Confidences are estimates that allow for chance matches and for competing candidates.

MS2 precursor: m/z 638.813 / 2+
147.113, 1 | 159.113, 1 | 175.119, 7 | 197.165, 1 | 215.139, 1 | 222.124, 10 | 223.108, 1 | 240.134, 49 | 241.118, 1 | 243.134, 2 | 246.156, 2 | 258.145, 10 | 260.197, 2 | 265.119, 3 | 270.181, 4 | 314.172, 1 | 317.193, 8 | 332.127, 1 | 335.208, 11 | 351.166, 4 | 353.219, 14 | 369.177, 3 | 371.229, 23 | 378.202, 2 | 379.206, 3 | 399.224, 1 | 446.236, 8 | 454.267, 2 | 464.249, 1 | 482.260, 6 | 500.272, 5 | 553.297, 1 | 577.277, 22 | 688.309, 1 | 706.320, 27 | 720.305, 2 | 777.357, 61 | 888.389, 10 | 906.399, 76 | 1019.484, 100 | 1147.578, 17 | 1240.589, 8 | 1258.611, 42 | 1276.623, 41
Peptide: EKLEAEMEAAR
Certainty: 99%
Modifications: none
Formula: C52H89N15O20S
Calculated mass: 1275.6129 Da
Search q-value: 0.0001
Source protein: Paraspeckle component 1 (Pspc1, Q8R326)
Protein positions: 301-311
Organism: Mus musculus
Fragment assignments: 175.119 = y1 +R | 246.156 = y2 +A | 317.193 = y3 +A | 446.236 = y4 +E | 577.277 = y5 +M | 706.320 = y6 +E | 777.357 = y7 +A | 906.399 = y8 +E | 1019.484 = y9 +L | 1147.578 = y10 +K | 258.145 = b2 +EK | 371.229 = b3 +L | 500.272 = b4 +E | 688.309 = y6-18 | 888.389 = y8-18 | 240.134 = b2-18 | 241.118 = b2-17 | 353.219 = b3-18 | 482.260 = b4-18 | 553.297 = b5-18 | 1276.623 = precursor | 215.139 = int LE-28 | 243.134 = int LE | 314.172 = int LEA | 332.127 = int AEM

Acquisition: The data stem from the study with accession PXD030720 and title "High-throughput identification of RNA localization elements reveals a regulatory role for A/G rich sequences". The biological material was derived from Mus musculus. Experimental condition: material: RNA pull-down eluate from differentiated neuronal cell lysate; extract: desthiobiotinylated RNA affinity purification. Proteins were digested with trypsin. The instrument in this experiment was Q Exactive HF. Fragments with a clear isotope pattern were recalculated as singly charged ions.